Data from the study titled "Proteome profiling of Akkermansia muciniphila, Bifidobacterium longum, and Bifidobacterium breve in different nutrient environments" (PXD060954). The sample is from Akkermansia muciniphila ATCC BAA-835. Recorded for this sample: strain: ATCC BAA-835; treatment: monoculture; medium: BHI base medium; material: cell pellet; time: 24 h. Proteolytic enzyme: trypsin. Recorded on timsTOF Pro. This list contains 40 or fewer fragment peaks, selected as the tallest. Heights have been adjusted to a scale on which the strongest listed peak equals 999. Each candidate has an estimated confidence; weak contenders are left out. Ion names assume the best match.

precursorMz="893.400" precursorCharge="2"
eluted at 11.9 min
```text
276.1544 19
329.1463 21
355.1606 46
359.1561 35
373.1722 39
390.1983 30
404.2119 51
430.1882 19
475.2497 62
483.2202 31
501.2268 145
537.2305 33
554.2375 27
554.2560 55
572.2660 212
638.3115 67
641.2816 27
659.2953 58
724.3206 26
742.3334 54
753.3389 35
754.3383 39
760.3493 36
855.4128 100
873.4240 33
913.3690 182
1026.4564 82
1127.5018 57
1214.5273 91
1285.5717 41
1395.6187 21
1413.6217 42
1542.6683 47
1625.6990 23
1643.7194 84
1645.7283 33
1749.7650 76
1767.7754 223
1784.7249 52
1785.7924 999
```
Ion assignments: 276.1544: y2 +EK, 404.2119: y3 +Q, 475.2497: y4 +A, 638.3115: y5 +Y, 753.3389: y6 +D, 913.3690: y7 +C[Carbamidomethyl], 1026.4564: y8 +I, 1127.5018: y9 +T, 1214.5273: y10 +S, 1285.5717: y11 +A, 1413.6217: y12 +Q, 1542.6683: y13 +E, 1643.7194: y14 +T, 373.1722: b4, 501.2268: b5 +Q, 572.2660: b6 +A, 659.2953: b7 +S, 760.3493: b8 +T, 873.4240: b9 +I, 1395.6187: y12-H2O, 1625.6990: y14-H2O, 355.1606: b4-H2O, 483.2202: b5-H2O, 554.2560: b6-H2O, 641.2816: b7-H2O, 742.3334: b8-H2O, 855.4128: b9-H2O, 1785.7924: p, 329.1463: internal EQA, 359.1561: internal TEQ
Match: AATEQASTIC[Carbamidomethyl]DYAQEK (prob. 99%)
Modifications: carbamidomethylation on C10
Calculated monoisotopic mass: 1784.7887 Da
Explained intensity: 83%
Backbone bonds with an ion: 13 of 15
Species: Akkermansia muciniphila
Measured neutral mass: 1784.785 Da